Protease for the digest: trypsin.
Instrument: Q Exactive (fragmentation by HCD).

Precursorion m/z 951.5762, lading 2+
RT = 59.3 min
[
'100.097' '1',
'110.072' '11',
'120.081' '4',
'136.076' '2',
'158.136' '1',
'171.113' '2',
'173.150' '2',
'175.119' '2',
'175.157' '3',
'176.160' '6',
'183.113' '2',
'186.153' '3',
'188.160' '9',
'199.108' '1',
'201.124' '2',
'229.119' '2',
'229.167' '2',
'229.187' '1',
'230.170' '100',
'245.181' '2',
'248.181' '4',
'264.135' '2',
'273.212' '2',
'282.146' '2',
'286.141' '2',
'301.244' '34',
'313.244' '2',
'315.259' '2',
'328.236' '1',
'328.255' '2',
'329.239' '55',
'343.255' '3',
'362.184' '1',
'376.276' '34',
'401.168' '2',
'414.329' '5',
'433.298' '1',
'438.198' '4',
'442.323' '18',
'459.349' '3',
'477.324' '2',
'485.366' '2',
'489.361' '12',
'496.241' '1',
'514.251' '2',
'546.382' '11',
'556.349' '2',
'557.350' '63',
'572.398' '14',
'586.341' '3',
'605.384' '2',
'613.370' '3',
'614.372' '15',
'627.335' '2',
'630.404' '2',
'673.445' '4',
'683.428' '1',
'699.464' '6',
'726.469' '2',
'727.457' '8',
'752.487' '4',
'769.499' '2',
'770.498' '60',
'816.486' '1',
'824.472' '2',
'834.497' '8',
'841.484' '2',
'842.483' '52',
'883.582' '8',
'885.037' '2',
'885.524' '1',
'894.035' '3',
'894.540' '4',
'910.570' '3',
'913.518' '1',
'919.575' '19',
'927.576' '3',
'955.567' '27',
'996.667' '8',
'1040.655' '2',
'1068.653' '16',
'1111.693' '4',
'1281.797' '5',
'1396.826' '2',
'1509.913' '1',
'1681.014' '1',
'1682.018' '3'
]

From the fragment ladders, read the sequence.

Precursor m/z 951.5762, charge 2+, neutral mass 1901.138 Da.

Here is the y series, read from the C-terminus and starting from water plus a proton (19.018):
y1 376.276: +357.258 = K(+229.16)
y2 489.361: +113.085 = L/I
y? 834.497: +345.136 = an unassigned stretch
Last y ion to whole peptide (MH+): 1067.65 = an unassigned stretch

b series from the N-terminal end, starting value H+ (1.007):
b1 329.239: +328.232 = V with the terminal +229.16
b2 442.323: +113.084 = L/I
b3 557.350: +115.027 = D
b4 614.372: +57.022 = G
b5 727.457: +113.085 = L/I
b6 842.483: +115.026 = D
b7 955.567: +113.084 = L/I
b8 1068.653: +113.086 = L/I

That gives (+229.16)-VLDGLDLL{345.136}LK(+229.16); these steps do not settle the rest. L stands for leucine or isoleucine, which have the same mass.

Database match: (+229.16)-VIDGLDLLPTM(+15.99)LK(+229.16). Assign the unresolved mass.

Gap 345.136 -> PTM(+15.99) (345.136)
Whole peptide: calculated 1901.131 Da, measured 1901.138.

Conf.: 99%
Fragment annotation:
mz,ion
171.113,int(GL)
199.108,int(PT)
201.124,int(ID-CO)
229.119,int(ID)
230.170,cleaved tag
286.141,int(IDG)
301.244,a1
329.239,b1
376.276,y1
401.168,int(DGLD)
414.329,a2
442.323,b2
489.361,y2
557.350,b3
572.398,y3-CH4SO
614.372,b4
673.445,y4-CH4SO
699.464,a5
727.457,b5
770.498,y5-CH4SO
816.486,y5-H2O
824.472,b6-H2O
834.497,y5
842.483,b6
883.582,y6-CH4SO
919.575,p-CH4SO²⁺
927.576,a7
955.567,b7
996.667,y7-CH4SO
1040.655,a8
1068.653,b8
1111.693,y8-CH4SO
1281.797,y10-CH4SO
1396.826,y11-CH4SO
1509.913,y12-CH4SO